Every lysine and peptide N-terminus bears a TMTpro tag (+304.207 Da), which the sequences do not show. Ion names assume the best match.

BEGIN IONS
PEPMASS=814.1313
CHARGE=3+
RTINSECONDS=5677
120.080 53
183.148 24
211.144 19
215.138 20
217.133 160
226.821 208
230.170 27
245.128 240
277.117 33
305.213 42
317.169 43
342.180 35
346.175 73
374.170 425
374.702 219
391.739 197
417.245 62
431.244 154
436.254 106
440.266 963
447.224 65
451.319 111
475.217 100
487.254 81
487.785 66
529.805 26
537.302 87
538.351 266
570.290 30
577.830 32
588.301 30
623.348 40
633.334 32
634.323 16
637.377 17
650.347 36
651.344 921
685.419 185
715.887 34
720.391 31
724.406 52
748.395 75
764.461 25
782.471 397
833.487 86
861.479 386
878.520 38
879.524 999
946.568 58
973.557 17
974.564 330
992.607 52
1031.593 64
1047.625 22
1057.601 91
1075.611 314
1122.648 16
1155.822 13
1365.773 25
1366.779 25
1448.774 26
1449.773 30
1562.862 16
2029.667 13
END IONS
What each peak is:
mz,ion
451.319,y1 +K
538.351,y2 +S
685.419,y3 +F
782.471,y4 +P
391.739,y4^2+
879.524,y5 +P
440.266,y5^2+
992.607,y6 +L
1365.773,y9 +PFE
436.254,b1 +M
537.302,b2 +T
651.344,b3 +N
748.395,b4 +P
861.479,b5 +L
974.564,b6 +L
1075.611,b7 +T
1448.774,b10 +PFE
764.461,y4-18
1562.862,y11-17
633.334,b3-18
634.323,b3-17
1057.601,b7-18
623.348,a3
833.487,a5
946.568,a6
183.148,internal PL-28
211.144,internal PL
215.138,internal LT
217.133,internal PF-28
245.128,internal PF
277.117,internal FE
342.180,internal PPF
346.175,internal TPF
374.170,internal PFE
475.217,internal TPFE
487.254,internal PFEL
120.080,F immonium
305.213,cleaved tag
1366.779,y9 isotope
1449.773,b10 isotope
Sequences that fit:
* MTNPLLTPFELPPFSK - confident
Modifications: only the fixed ones
Error: -0.5 ppm
Matched intensity: 84%
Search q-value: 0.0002
Precursor neutral mass: 2439.372 Da
Order not shown by the fragments: P8-E10

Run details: Protein digestion was performed with trypsin. The instrument used was Orbitrap Fusion Lumos.